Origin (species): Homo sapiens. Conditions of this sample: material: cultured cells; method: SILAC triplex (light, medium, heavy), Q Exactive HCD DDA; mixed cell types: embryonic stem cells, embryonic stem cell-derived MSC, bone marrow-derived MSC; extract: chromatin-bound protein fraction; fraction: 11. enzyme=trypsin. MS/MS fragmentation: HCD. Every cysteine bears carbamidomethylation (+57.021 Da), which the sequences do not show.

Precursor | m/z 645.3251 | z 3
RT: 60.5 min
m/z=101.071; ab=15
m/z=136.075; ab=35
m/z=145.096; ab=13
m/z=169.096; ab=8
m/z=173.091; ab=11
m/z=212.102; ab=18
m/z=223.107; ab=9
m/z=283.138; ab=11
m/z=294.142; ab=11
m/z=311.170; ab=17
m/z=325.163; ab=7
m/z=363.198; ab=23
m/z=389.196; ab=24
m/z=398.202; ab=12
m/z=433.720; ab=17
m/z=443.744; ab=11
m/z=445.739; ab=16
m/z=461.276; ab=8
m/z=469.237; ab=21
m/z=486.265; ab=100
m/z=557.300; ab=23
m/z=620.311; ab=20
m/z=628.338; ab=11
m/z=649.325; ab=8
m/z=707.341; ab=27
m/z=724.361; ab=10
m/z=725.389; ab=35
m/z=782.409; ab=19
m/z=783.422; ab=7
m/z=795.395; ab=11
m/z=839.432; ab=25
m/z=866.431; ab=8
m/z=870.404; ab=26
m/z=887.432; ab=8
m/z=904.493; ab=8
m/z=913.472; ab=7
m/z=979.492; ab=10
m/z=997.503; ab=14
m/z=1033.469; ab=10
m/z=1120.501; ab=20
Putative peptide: NPVGTPTQAAGTGGPAAPGGAGK
Reliability: confident, 99%
Lower-ranked matches: none close
Theoretical neutral mass: 1932.9654 Da
Error: -6.1 ppm
Matched intensity: 59%
Protein: Transcription factor SOX-3 (SOX3, P41225)
Location: 86-108
Observed mass: 1932.953 Da
Order not fixed by the main ion series: N1-P2, G4-T5, P6-Q8, G11-T12, P18-K23
Fragment matches: 486.27 y6, 725.39 y9, 839.43 y11, 557.30 y7, 363.20 y9++, 469.24 b5, 782.41 y10, 212.10 b2, 311.17 b3, 101.07 imm. Q, 997.50 y13, 398.20 int(PTQA), 628.34 y8, 795.40 b8, 283.14 int(GGPA), 294.14 b3-NH3, 979.49 y13-H2O, 724.36 y18-H2O++, 649.33 b7-H2O, 866.43 b9, 169.10 int(PA)